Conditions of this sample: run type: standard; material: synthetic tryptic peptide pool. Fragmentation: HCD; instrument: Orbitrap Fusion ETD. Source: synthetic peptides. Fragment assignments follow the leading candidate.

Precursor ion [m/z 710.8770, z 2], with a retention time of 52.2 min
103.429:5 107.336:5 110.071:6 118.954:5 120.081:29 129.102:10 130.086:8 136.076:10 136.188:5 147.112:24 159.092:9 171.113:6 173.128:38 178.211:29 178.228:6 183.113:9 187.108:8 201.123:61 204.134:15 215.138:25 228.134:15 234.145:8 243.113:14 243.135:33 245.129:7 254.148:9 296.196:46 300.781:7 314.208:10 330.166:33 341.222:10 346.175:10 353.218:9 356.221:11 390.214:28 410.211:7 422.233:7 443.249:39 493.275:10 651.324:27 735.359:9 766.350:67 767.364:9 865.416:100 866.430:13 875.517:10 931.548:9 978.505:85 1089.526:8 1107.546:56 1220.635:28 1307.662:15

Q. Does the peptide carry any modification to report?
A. No reportable modification.

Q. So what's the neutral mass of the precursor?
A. From (m/z − 1.00728) × 2 we get 1419.739 Da.

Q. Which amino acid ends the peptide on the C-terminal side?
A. K, lysine.

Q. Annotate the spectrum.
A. 147.112 -> y1; 204.134 -> y2; 390.214 -> y3; 651.324 -> y5; 766.350 -> y6; 865.416 -> y7; 978.505 -> y8; 1107.546 -> y9; 1220.635 -> y10; 1307.662 -> y11; 201.123 -> b2; 314.208 -> b3; 443.249 -> b4; 129.102 -> y1-18; 130.086 -> y1-17; 187.108 -> y2-17; 1089.526 -> y9-18; 183.113 -> b2-18; 296.196 -> b3-18; 173.128 -> a2; 215.138 -> internal-LE-28; 243.135 -> internal-LE; 330.166 -> internal-SLE; 356.221 -> internal-LEI; 120.081 -> imm F; 159.092 -> imm W; 767.364 -> y6 13C; 866.430 -> y7 13C

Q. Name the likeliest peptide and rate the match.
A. ISLEIVDNFWGK (99%)

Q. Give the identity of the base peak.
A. m/z 865.416 is identified as y7, representing the last 7 residues (VDNFWGK), charge 1+.

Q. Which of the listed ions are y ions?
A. y1, y2, y3, y5, y6, y7, y8, y9, y10 and y11.